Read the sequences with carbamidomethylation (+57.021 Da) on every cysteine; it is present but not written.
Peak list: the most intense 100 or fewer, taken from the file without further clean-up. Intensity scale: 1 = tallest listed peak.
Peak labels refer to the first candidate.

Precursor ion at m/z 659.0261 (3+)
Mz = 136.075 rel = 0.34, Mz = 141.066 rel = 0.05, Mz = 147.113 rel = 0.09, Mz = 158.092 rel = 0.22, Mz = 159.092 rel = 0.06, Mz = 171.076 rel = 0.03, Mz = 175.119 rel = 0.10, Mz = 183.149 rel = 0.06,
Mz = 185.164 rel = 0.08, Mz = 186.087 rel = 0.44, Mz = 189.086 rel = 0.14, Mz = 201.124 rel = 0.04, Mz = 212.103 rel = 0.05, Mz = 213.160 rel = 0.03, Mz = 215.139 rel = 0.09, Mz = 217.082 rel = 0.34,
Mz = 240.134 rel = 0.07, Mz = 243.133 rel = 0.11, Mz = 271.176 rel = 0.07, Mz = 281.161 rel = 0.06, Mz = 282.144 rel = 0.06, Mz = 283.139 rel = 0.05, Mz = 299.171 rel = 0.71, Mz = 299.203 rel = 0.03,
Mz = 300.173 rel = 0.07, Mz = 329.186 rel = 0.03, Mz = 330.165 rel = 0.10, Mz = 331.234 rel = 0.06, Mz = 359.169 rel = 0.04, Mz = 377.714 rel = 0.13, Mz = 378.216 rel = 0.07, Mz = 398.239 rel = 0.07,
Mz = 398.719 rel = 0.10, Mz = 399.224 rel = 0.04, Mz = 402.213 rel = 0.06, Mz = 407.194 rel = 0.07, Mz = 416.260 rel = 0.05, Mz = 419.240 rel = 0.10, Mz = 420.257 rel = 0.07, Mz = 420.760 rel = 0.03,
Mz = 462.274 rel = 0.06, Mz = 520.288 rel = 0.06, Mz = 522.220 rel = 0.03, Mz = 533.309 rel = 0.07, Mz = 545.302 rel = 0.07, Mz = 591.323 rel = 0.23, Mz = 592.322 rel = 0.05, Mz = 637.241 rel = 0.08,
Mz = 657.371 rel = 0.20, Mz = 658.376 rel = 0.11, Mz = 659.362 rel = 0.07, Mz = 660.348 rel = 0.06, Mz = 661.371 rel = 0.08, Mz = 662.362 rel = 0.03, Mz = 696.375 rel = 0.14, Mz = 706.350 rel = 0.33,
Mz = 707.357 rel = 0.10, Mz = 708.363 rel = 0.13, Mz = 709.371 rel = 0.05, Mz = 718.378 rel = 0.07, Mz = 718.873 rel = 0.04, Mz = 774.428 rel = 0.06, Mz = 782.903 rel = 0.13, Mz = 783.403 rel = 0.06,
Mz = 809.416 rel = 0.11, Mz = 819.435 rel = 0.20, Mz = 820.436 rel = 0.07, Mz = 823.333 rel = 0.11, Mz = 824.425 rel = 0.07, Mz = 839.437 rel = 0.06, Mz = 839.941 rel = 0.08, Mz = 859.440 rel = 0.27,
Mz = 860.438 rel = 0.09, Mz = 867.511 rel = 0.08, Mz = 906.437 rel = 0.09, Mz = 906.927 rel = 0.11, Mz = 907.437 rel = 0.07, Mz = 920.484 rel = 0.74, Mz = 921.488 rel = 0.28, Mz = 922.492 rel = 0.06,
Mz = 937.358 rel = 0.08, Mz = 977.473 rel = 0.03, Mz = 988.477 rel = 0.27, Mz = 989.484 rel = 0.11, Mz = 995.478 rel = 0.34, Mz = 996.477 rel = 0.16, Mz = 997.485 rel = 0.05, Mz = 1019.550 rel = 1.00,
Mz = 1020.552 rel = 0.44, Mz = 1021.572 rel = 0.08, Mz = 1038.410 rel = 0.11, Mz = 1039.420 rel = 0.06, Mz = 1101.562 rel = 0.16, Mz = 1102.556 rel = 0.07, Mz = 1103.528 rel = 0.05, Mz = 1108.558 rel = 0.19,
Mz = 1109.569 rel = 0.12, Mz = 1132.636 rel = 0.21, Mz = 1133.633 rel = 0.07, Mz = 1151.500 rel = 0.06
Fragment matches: 175.119 = y1 +R, 416.260 = y3 +LQ, 545.302 = y4 +E, 708.363 = y5 +Y, 809.416 = y6 +T, 995.478 = y8 +GE, 1108.558 = y9 +L, 299.203 = b3 +LGK, 657.371 = b6 +PFN, 329.186 = b6++, 377.714 = b7++ +P, 867.511 = b8 +L, 158.092 = y1-NH3, 977.473 = y8-H2O, 136.075 = imm(Y), 378.216 = b7++ iso1, 658.376 = b6 iso1, 709.371 = y5 iso1, 996.477 = y8 iso1, 997.485 = y8 iso2, 1109.569 = y9 iso1
Leading candidate: LGKPFNPLLGETYELQR
Assignment confidence: firm
Modified residues: none; Elemental formula: C91H143N23O26; Calculated monoisotopic mass: 1974.0575 Da; Precursor error: -0.5 ppm; Backbone bonds with an ion: 10 of 16; Protein: Oxysterol-binding protein (100124041, A0A7M7QFW3); Residues: 107-123; Stretches of unproven order: L1-K3, P4-N6, G10-E11, L15-Q16
Likely co-fragmented peptide: NAIVTIDATPFR (2+, m/z 659.36): 186.087 = b2, 299.171 = b3, 398.239 = b4, 419.240 = y3, 520.288 = y4, 591.323 = y5, 706.350 = y6, 819.435 = y7, 920.484 = y8, 1019.550 = y9, 1132.636 = y10

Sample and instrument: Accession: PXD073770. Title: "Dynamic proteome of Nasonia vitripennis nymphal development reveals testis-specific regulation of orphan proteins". Biological source: Nasonia vitripennis. Proteins were digested with trypsin. Spectrometer: Q Exactive HF.